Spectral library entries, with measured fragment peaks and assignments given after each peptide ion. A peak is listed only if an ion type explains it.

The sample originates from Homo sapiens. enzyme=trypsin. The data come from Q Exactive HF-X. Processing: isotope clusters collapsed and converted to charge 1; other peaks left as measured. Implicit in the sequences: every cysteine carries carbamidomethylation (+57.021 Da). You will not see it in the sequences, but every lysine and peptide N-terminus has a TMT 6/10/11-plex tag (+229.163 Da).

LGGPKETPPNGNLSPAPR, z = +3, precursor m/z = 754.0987
112.087	4% [Imm-R-17]
158.093	4% [y1-17]
175.119	15% [y1]
230.171	65% [cleaved tag]
255.146	19% [y2-17]
272.172	6% [y2]
315.260	10% [a1]
343.255	12% [b1]
400.277	6% [b2]
423.236	3% [y4-17]
440.263	10% [y4]
457.298	6% [b3]
527.296	6% [y5]
640.375	4% [y6]
925.487	5% [y9]
1012.658	13% [a6]
1022.542	21% [y10]
1040.654	31% [b6]
1102.575	6% [y11-17]
1113.707	22% [a7]
1119.594	55% [y11]
1123.689	6% [b7-18]
1141.701	37% [b7]
1220.640	10% [y12]
1449.852	5% [b10]
1620.914	17% [b12]
1803.018	4% [b14-18]
1821.035	6% [b14]
1918.041	16% [y17]
2260.288	100% [precursor]
Assignment confidence: 0.99